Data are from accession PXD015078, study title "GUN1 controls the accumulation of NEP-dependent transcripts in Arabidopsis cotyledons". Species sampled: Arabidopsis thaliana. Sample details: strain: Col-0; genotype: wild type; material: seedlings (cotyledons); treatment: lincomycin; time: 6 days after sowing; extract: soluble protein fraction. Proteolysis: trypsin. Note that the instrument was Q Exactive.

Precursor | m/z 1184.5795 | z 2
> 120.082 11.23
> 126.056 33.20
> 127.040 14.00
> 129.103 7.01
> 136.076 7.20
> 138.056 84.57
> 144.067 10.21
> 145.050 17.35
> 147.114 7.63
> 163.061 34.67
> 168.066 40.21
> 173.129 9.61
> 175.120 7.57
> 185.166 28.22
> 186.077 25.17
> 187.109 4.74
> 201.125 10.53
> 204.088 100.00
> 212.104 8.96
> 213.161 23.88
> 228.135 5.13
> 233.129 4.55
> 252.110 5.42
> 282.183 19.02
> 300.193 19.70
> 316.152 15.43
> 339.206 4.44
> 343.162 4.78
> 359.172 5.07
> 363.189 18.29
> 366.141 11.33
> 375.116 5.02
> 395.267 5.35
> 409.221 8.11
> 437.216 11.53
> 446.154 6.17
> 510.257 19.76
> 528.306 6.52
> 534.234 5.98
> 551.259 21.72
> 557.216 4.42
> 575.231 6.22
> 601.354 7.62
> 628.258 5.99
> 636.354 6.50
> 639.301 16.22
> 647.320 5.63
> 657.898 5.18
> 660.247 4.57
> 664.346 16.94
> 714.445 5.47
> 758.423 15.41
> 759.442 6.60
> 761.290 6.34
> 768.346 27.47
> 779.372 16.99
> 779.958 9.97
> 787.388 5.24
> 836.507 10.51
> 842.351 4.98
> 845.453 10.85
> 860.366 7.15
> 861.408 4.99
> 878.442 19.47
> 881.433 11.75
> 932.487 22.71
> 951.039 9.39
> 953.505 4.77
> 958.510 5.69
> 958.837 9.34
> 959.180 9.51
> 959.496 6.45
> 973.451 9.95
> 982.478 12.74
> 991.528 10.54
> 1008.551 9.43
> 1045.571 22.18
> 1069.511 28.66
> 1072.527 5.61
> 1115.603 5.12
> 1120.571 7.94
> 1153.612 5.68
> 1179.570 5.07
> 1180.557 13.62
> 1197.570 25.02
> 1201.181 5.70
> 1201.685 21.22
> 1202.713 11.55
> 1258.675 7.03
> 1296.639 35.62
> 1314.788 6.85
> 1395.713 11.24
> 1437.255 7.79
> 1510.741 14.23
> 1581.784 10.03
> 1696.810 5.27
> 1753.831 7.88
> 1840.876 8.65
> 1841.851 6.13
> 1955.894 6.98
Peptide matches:
#1 LVSLDSGDADVVQSTIEEFSEK (99%)
Modified residues: none | Chemical formula: C101H162N24O41 | Monoisotopic mass: 2367.1329 Da | Mass error: +4.9 ppm | Backbone bonds with an ion: 19 of 21 | Observed mass: 2367.144 Da | Residues the ladder does not order: L1-V2, S20-E21
Identified fragments: y1 = 147.114; y3 = 363.189; y4 = 510.257; y5 = 639.301; y6 = 768.346; y7 = 881.433; y8 = 982.478; y9 = 1069.511; y10 = 1197.570; y11 = 1296.639; y12 = 1395.713; y13 = 1510.741; y14 = 1581.784; y15 = 1696.810; y16 = 1753.831; y17 = 1840.876; y18 = 1955.894; b2 = 213.161; b3 = 300.193; b5 = 528.306; b8 = 787.388; b10 = 973.451; b11 = 1072.527; y1-H2O = 129.103; y10-H2O = 1179.570; y10-NH3 = 1180.557; b3-H2O = 282.183; b4-H2O = 395.267; a2 = 185.166; int SLD = 316.152; int DSGD = 375.116; immonium F = 120.082